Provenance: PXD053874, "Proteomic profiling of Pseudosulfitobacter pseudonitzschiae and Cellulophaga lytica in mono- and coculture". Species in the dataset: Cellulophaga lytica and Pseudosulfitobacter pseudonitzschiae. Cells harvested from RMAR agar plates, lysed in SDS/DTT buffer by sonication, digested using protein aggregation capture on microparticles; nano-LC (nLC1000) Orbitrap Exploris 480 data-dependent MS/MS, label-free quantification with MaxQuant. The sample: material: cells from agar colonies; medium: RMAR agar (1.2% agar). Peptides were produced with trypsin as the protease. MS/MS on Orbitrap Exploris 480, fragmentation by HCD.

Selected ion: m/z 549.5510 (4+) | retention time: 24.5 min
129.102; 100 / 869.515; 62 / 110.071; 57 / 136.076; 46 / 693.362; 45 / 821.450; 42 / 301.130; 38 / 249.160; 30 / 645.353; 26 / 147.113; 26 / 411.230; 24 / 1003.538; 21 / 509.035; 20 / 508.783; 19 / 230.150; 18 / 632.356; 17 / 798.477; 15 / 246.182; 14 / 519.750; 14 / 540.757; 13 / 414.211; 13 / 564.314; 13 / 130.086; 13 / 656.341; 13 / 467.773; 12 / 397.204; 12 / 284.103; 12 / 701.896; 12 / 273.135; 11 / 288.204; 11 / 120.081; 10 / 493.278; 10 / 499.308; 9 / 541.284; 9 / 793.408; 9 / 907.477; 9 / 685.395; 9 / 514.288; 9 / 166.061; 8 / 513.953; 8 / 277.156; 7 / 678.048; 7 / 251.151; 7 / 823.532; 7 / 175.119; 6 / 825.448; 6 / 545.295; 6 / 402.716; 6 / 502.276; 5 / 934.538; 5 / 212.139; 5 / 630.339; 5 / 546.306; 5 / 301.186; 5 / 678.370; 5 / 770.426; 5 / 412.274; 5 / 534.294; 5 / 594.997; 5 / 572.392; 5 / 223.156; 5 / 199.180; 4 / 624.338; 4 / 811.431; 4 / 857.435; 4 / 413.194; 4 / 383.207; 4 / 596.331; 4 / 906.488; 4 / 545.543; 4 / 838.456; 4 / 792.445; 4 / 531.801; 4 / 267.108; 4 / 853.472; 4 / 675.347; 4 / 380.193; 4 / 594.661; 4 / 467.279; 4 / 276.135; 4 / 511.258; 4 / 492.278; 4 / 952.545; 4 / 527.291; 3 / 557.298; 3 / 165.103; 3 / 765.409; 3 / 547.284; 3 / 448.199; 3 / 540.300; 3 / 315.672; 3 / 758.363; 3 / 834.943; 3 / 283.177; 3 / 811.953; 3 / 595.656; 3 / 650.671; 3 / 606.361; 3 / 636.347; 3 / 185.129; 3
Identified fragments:
ion	m/z
immonium H	110.071
immonium F	120.081
y1-H2O	129.102
y1-NH3	130.086
immonium Y	136.076
y1	147.113
int. TK-H2O	212.139
int. HL-CO	223.156
int. TK	230.150
y2	246.182
int. HL	251.151
int. EH	267.108
a2	273.135
b2	301.130
int. LEH	380.193
b6(2+)	397.204
b3	414.211
int. FYH	448.199
int. HLLE	493.278
y8(2+)	502.276
y17(4+)	508.783
y17(4+) isotope	509.035
y13(3+)	513.953
y13(3+) isotope	514.288
b4	527.291
precursor-NH3(4+)	545.295
precursor-NH3(4+) isotope	545.543
y4	546.306
y15(3+)	594.661
y15(3+) isotope	594.997
y16(3+)	632.356
b11-H2O(2+)	636.347
b11(2+)	645.353
b16(3+)	650.671
b5	656.341
y17(3+)	678.048
y5	693.362
y12(2+)	701.896
int. PNVFYH	758.363
a6	765.409
y13(2+)	770.426
y6	792.445
b6	793.408
b14(2+)	825.448
y14(2+)	834.943
b7	906.488
y8	1003.538
Hits:
1) YHLLEHIGTKPNVFYHVK - 99%
Mods: none; Elemental formula: C105H155N27O25; Source protein: 4Fe-4S ferredoxin iron-sulfur binding domain-containing protein (Celly_1857, F0RCI3); Residues: 1017-1034; Taxon: Cellulophaga lytica; Peptide ends: one end was not made by the enzyme; Stretches of unproven order: G8-K10, Y15-H16